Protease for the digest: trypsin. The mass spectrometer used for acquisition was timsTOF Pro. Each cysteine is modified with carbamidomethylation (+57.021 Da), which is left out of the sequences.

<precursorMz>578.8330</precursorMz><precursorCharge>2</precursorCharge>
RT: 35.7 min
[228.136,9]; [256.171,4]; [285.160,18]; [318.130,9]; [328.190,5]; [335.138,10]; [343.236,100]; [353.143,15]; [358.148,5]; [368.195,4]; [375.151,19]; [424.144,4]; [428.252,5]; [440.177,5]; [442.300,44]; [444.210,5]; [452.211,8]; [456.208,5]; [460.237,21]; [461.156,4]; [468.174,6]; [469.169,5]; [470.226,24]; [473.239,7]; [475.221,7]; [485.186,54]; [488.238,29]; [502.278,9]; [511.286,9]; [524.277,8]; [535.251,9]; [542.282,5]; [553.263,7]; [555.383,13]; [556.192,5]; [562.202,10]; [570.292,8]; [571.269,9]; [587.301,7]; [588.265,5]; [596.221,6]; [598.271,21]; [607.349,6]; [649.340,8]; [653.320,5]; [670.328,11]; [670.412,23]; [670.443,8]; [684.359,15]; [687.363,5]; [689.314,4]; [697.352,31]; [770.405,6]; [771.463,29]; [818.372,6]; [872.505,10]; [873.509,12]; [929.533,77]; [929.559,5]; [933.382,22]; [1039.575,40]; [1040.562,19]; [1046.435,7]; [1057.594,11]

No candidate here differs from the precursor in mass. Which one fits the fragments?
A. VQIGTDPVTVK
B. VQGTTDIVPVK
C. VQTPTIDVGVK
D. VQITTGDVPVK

VQGTTDIVPVK, listed as B.

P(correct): 99%
Interpreted peaks:
ion	m/z
b_2	228.14
b_3	285.16
internal TTD	318.13
internal DIV	328.19
y_3	343.24
b_4-H2O	368.20
internal GTTD	375.15
y_8-NH3++	428.25
y_4	442.30
b_5-NH3	470.23
y_5	555.38
y_6	670.41
b_7-H2O	697.35
y_7	771.46
y_8	872.51
y_9	929.53
y_10-H2O	1039.58
y_10-NH3	1040.56
y_10	1057.59